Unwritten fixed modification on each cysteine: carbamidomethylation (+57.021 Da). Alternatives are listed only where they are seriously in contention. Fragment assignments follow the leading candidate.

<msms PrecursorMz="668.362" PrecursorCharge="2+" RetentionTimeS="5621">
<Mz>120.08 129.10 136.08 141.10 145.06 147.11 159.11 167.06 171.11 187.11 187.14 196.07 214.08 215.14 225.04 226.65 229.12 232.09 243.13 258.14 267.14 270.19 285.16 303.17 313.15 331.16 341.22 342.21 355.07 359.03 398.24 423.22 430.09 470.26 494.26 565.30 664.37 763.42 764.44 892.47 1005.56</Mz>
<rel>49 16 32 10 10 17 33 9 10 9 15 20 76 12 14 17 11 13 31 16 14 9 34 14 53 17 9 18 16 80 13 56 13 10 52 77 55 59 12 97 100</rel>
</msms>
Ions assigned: [(147.11, "y1 +K"), (423.22, "y3 +FE"), (494.26, "y4 +A"), (565.30, "y5 +A"), (664.37, "y6 +V"), (892.47, "y8 +EV"), (1005.56, "y9 +L"), (145.06, "b2 +GS"), (232.09, "b3 +S"), (331.16, "b4 +V"), (129.10, "y1-H2O"), (258.14, "y2-H2O"), (214.08, "b3-H2O"), (313.15, "b4-H2O"), (303.17, "a4"), (159.11, "int(SV-CO)"), (171.11, "int(VA)"), (187.11, "int(SV)"), (215.14, "int(LE-CO)"), (229.12, "int(EV)"), (243.13, "int(LE)"), (341.22, "int(VVAA)"), (342.21, "int(VLE)"), (120.08, "Imm-F")]
Candidate: GSSVLEVVAAFEK
Match confidence: 99%
Matched intensity: 69%; Backbone bonds with an ion: 9 of 12; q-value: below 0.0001; Protein: UDP-glucose 4-epimerase (A0A3Q7JAT5); Taxon: Solanum lycopersicum

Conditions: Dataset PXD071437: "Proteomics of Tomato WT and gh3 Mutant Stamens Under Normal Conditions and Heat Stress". The sample under study is from Solanum lycopersicum. Experimental condition: strain: Micro-Tom; material: stamens from 10 mm floral buds. The protease here was trypsin. Spectra were acquired on Q Exactive.